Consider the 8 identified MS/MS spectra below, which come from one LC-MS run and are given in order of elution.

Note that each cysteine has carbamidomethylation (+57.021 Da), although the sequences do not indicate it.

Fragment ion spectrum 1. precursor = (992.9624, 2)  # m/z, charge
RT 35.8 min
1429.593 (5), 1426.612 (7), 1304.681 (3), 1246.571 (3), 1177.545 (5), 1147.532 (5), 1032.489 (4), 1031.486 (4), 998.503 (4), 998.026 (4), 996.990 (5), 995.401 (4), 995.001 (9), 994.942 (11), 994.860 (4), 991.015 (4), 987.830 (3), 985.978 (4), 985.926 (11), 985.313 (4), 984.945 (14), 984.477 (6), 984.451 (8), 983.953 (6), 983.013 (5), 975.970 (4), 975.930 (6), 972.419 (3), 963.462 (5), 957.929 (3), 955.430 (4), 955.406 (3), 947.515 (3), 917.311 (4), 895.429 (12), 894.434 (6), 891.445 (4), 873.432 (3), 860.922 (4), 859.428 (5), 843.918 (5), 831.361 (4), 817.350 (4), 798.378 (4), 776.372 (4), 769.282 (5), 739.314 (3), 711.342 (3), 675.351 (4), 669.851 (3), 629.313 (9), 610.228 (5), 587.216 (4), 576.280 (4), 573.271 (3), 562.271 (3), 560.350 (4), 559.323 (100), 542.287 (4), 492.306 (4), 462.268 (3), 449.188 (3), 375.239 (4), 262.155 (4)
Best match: YGGGLQYTNHGYDPTVSR
Probability: 0.90
Lower-ranked matches: none
Explained intensity: 42%; Precursor neutral mass: 1983.910 Da
Ion assignments: 262.155 = y2; 462.268 = y4; 542.287 = y5-NH3; 559.323 = y5; 573.271 = y10^2; 576.280 = b6; 894.434 = y8; 983.953 = precursor-H2O^2; 984.451 = precursor-NH3^2; 984.945 = precursor-NH3^2 iso1; 1031.486 = y9; 1032.489 = y9 iso1; 1246.571 = y11; 1426.612 = b13

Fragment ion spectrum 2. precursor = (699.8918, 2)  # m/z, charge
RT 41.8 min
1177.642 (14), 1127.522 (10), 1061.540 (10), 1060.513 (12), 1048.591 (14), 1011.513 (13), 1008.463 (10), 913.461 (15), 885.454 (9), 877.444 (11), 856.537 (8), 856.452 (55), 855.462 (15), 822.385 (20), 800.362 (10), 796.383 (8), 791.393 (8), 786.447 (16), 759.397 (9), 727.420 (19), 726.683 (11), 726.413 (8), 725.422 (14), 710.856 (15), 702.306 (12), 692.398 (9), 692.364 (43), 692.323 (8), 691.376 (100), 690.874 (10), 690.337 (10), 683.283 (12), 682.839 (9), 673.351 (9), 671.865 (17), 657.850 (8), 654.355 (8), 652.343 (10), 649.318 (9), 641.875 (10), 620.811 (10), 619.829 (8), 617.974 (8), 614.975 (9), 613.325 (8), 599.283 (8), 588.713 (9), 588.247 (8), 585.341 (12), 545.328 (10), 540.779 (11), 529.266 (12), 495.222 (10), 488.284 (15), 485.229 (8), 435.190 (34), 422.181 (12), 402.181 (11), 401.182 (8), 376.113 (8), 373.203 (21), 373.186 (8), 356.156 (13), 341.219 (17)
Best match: RDEVIIEQAIGR
Probability: 0.90
Lower-ranked matches: none
Explained intensity: 20%; Precursor neutral mass: 1397.769 Da
Ion assignments: 373.186 = a3; 401.182 = b3; 613.325 = b5; 673.351 = y6; 690.874 = precursor-H2O^2; 691.376 = precursor-NH3^2; 726.413 = b6; 786.447 = y7; 855.462 = b7

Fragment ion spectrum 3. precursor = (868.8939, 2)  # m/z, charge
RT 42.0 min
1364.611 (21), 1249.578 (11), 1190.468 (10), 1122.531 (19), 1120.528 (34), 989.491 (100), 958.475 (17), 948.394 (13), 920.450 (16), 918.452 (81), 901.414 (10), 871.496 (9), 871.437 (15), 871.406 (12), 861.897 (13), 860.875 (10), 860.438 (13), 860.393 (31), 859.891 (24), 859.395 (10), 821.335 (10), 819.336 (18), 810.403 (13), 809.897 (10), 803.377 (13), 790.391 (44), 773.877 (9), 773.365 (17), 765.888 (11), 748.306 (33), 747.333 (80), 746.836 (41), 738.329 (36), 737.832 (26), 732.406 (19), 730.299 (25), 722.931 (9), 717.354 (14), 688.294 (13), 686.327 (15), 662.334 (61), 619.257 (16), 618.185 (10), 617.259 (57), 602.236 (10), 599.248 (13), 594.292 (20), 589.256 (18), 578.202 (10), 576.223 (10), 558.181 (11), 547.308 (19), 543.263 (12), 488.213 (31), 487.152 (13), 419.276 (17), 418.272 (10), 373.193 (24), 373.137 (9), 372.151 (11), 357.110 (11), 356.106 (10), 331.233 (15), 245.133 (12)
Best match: MLQDEMAQQDESIAK
Probability: 0.99
Lower-ranked matches: none
Explained intensity: 62%; Precursor neutral mass: 1735.773 Da
Ion assignments: 245.133 = b2; 331.233 = y3; 372.151 = QQD internal; 373.137 = QDE internal; 373.193 = b3; 418.272 = y4; 488.213 = b4; 547.308 = y5; 599.248 = b5-H2O; 617.259 = b5; 662.334 = y6; 730.299 = b6-H2O; 737.832 = y13-H2O^2; 738.329 = y13-NH3^2; 746.836 = y13^2; 748.306 = b6; 773.365 = y7-NH3; 790.391 = y7; 803.377 = y14^2; 819.336 = b7; 859.891 = precursor-H2O^2; 860.393 = precursor-NH3^2; 901.414 = y8-NH3; 918.452 = y8; 989.491 = y9; 1120.528 = y10; 1190.468 = b10; 1249.578 = y11; 1364.611 = y12

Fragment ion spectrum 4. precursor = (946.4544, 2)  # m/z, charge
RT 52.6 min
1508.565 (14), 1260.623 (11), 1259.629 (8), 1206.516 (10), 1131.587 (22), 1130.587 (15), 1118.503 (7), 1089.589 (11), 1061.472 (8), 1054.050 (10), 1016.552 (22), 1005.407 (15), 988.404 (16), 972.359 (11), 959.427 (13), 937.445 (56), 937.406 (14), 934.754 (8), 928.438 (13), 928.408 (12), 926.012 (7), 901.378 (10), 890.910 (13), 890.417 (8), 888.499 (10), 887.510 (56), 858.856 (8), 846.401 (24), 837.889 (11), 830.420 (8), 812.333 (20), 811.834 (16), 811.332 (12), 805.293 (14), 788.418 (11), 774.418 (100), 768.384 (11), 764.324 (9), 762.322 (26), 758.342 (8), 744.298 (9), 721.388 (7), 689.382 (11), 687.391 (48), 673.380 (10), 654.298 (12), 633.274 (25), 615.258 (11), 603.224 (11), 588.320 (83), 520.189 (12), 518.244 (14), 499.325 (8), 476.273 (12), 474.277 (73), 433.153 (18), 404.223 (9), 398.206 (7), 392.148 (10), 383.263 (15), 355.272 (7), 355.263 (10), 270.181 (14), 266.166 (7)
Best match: LSTTDDENELSVNPMVK
Probability: 0.99
Lower-ranked matches: none
Explained intensity: 55%; Precursor neutral mass: 1890.894 Da
Ion assignments: 398.206 = SVNP internal; 474.277 = y4; 518.244 = b5; 588.320 = y5; 615.258 = b6-H2O; 633.274 = b6; 687.391 = y6; 744.298 = b7-H2O; 762.322 = b7; 774.418 = y7; 837.889 = y15-NH3^2; 846.401 = y15^2; 887.510 = y8; 937.445 = precursor-H2O^2; 1005.407 = b9; 1016.552 = y9; 1118.503 = b10; 1130.587 = y10; 1259.629 = y11; 1260.623 = y11 iso1

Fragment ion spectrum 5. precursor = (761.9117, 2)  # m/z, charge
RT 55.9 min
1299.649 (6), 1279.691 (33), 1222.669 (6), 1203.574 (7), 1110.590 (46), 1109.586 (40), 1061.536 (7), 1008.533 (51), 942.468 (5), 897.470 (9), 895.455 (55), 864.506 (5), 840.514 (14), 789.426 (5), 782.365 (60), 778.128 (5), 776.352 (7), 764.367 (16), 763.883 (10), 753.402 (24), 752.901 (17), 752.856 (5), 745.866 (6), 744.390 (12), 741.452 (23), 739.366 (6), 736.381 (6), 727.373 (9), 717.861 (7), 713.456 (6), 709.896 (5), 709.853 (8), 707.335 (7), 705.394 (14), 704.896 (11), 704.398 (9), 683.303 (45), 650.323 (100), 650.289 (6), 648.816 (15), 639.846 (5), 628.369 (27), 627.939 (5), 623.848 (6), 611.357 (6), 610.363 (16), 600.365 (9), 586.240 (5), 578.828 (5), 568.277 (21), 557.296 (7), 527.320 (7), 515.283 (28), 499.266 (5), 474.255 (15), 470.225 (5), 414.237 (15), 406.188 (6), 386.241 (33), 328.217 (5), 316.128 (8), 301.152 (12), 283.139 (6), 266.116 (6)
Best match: EKGVTLLVDETYR
Probability: 0.99
Lower-ranked matches: none
Explained intensity: 54%; Precursor neutral mass: 1521.809 Da
Ion assignments: 386.241 = a4; 414.237 = b4; 515.283 = b5; 568.277 = y4; 610.363 = b6-H2O; 628.369 = b6; 683.303 = y5; 713.456 = a7; 741.452 = b7; 752.901 = precursor-H2O^2; 753.402 = precursor-NH3^2; 764.367 = y6-H2O; 782.365 = y6; 840.514 = b8; 895.455 = y7; 1008.533 = y8; 1109.586 = y9; 1110.590 = y9 iso1

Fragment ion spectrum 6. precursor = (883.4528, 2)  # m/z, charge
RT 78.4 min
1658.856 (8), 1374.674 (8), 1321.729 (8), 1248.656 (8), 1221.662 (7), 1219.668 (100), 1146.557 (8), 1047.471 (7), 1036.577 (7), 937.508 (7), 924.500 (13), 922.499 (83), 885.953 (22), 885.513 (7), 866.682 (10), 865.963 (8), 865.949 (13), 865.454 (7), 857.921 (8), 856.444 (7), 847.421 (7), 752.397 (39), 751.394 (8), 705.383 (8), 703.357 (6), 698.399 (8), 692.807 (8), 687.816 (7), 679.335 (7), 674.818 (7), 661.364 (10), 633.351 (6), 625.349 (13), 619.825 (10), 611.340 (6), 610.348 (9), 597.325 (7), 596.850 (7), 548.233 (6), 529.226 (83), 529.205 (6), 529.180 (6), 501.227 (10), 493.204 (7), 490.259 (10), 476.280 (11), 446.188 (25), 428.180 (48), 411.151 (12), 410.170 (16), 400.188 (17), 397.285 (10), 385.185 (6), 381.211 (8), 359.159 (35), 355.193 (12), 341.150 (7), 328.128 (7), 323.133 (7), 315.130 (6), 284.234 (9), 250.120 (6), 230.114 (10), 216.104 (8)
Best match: (ac)-STQSTPSLGIEFSTIR
Probability: 0.90
Lower-ranked matches: none
Explained intensity: 50%; Precursor neutral mass: 1764.891 Da
Ion assignments: 230.114 = TQ internal; 341.150 = b3-H2O; 359.159 = b3; 428.180 = b4-H2O; 446.188 = b4; 476.280 = y4; 529.226 = b5-H2O; 597.325 = PSLGIE internal; 610.348 = y11^2; 752.397 = y6; 922.499 = y8; 1219.668 = y11

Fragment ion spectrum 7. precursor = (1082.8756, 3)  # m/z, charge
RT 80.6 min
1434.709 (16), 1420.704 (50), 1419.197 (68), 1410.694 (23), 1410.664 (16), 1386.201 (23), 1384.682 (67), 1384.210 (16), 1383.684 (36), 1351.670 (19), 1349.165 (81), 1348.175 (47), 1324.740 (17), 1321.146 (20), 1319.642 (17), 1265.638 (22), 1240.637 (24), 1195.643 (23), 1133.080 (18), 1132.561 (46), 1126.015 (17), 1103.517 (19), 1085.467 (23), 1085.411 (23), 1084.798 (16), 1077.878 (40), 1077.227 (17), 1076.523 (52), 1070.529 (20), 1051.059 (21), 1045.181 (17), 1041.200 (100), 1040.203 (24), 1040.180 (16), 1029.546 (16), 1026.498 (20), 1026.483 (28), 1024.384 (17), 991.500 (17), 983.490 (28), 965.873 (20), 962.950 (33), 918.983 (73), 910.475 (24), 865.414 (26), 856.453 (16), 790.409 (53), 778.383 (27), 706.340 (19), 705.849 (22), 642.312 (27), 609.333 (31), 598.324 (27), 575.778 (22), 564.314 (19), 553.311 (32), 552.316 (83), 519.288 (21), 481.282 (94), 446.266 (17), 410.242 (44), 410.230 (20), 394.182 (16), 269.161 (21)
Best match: AGPALAAGCTIVIKPAEDTPYSCLALCDLAK
Probability: 0.90
Lower-ranked matches: none
Explained intensity: 41%; Precursor neutral mass: 3245.605 Da
Ion assignments: 410.242 = b5; 446.266 = y4; 481.282 = b6; 552.316 = b7; 575.778 = y10^2; 609.333 = b8; 705.849 = y12^2; 790.409 = y7; 910.475 = b19-NH3^2; 918.983 = b19^2; 983.490 = b11; 1026.498 = y18^2; 1132.561 = y20^2; 1195.643 = b13; 1319.642 = y23^2; 1321.146 = b26^2; 1348.175 = y24^2; 1383.684 = y25^2; 1410.664 = y12; 1410.694 = y26-NH3^2; 1419.197 = y26^2

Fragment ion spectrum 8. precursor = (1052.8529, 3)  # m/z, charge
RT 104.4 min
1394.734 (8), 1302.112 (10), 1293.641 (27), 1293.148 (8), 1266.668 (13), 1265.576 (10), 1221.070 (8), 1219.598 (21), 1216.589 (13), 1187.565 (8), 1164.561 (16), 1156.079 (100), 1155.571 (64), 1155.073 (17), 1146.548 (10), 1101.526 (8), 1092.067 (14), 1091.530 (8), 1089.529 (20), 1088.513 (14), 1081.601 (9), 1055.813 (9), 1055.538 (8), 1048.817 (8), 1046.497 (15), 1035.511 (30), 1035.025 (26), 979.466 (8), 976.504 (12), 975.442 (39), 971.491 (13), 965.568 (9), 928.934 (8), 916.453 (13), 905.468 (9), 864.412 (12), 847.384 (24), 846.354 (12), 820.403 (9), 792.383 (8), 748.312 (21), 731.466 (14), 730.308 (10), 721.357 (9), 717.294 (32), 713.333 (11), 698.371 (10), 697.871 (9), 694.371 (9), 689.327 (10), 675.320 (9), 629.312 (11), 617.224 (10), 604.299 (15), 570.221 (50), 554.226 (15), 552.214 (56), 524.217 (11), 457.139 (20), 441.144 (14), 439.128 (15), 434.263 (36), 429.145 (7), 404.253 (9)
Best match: EQFDDIVQIGAFNGEVQWDSFLAITVSK
Probability: 0.90
Lower-ranked matches: none
Explained intensity: 24%; Precursor neutral mass: 3155.537 Da
Ion assignments: 434.263 = y4; 617.224 = b5-H2O; 697.871 = y12^2; 698.371 = y12^2 iso1; 730.308 = b6-H2O; 731.466 = y7; 748.312 = b6; 847.384 = b7; 965.568 = y9; 975.442 = b8; 1035.025 = y19^2; 1088.513 = b9; 1216.589 = b11; 1266.668 = y11; 1394.734 = y12

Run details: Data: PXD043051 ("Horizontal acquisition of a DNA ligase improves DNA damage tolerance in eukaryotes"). Biological source: Adineta vaga. Experimental condition: material: whole animal soluble protein extract. Proteins were proteolysed with trypsin. Instrument of acquisition: timsTOF Pro.